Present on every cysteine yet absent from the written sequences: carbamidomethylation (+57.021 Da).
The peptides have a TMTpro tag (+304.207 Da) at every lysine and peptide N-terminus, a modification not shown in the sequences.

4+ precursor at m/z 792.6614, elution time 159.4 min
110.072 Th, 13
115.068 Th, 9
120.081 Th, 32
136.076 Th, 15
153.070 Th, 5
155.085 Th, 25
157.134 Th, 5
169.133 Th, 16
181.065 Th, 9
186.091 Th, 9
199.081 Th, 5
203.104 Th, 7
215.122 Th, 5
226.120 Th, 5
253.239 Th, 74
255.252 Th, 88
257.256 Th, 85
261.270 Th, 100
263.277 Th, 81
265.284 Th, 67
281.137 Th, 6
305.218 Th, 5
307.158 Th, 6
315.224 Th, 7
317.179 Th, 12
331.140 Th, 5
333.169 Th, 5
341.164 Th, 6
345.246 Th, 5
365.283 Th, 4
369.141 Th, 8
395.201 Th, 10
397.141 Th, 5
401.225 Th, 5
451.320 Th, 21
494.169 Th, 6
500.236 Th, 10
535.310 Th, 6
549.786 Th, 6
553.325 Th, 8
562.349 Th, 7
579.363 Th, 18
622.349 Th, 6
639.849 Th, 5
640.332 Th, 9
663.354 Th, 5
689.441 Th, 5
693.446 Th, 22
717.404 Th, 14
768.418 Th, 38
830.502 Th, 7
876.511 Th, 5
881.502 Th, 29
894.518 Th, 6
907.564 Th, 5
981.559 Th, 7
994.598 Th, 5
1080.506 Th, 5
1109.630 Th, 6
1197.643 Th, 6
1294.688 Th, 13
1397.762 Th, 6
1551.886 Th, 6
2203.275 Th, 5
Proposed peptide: FTSQLLDQGASQCFDALSSDLQK [90%]
Calculated monoisotopic mass: 3166.6102 Da; Mass error: +2.0 ppm; Share of listed intensity explained: 18%; Cleavages seen: 9 of 22; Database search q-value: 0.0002; Precursor neutral mass: 3166.616 Da; Residues the ladder does not order: F1-T2, S3-Q4, Q8-G9, A10-L17, S19-Q22
Fragment assignments:
768.418: b4
120.081: F immonium
881.502: b5
451.320: y1
1294.688: b9
553.325: b2
562.349: y2-NH3
981.559: y6
1109.630: b7
535.310: b2-H2O
622.349: b3-H2O
894.518: y5
876.511: y5-H2O
994.598: b6

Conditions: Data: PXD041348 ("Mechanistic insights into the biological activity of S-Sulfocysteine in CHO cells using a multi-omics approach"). Species: Cricetulus griseus. Conditions of this sample: run type: fraction series; strain: CHO-K1 GS; material: cells; extract: tryptic peptides, high pH reversed-phase fraction; fraction: fraction 3. enzyme=trypsin. Mass spectrometer: timsTOF Pro.